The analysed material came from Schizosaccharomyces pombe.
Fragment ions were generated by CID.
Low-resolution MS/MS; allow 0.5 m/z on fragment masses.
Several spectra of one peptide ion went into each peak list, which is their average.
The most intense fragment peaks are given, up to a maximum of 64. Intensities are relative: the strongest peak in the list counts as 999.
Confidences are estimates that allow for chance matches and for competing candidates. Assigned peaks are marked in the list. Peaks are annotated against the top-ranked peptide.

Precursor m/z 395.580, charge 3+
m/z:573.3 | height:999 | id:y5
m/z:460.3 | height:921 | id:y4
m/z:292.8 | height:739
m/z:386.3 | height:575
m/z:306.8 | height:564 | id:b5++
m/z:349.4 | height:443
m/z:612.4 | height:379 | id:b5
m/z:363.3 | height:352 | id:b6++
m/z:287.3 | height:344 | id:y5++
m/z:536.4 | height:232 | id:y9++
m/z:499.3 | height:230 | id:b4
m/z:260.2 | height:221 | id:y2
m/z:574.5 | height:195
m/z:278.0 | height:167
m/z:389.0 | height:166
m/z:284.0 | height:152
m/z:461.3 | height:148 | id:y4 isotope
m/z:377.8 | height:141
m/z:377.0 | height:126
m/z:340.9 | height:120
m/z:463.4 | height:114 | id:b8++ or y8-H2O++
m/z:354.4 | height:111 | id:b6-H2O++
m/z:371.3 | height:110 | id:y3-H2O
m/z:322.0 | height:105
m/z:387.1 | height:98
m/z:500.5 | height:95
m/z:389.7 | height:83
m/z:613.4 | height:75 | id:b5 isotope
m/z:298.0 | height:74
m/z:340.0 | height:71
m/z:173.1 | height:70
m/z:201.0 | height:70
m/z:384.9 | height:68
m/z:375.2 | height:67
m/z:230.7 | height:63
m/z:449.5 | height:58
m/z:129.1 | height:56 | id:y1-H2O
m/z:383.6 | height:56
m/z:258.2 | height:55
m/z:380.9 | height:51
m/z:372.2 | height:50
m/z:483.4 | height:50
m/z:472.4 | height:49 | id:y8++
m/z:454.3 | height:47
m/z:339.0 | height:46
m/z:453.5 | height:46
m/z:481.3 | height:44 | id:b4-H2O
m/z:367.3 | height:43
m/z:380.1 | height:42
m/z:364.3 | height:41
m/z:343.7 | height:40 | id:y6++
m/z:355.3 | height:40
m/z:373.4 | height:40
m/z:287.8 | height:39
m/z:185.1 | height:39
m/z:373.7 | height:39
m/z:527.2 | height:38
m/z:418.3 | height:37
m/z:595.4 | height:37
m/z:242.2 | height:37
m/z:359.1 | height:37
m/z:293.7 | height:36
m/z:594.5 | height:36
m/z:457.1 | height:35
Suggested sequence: IKQEILAELK (99%)
Mods: none
Formula: C54H97N13O16
From protein: Dihydroorotate dehydrogenase (quinone), mitochondrial (ura3, P32747)
Organism: Schizosaccharomyces pombe
Residues the ladder does not order: Q3-E4, A7-E8, L9-K10